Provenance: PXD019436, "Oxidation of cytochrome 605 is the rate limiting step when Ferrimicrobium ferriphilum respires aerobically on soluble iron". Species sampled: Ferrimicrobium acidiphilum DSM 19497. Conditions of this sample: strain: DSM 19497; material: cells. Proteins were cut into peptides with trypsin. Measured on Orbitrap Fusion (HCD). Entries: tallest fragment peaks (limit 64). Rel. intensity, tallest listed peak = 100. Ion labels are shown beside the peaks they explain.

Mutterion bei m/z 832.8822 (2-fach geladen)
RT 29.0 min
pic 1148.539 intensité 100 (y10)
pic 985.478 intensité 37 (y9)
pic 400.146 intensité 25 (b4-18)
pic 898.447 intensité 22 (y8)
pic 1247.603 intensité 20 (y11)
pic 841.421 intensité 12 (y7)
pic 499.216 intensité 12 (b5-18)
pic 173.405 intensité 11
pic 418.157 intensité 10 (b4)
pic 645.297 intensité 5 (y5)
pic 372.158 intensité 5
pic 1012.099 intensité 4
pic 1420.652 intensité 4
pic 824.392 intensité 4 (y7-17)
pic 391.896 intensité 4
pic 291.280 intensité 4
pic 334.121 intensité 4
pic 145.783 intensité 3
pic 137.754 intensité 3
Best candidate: DSNTVYSGPVYYSGR
Estimated probability: 0.90
PTMs: none | Theoretical neutral mass: 1663.7478 Da | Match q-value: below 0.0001 | Precursor neutral mass: 1663.750 Da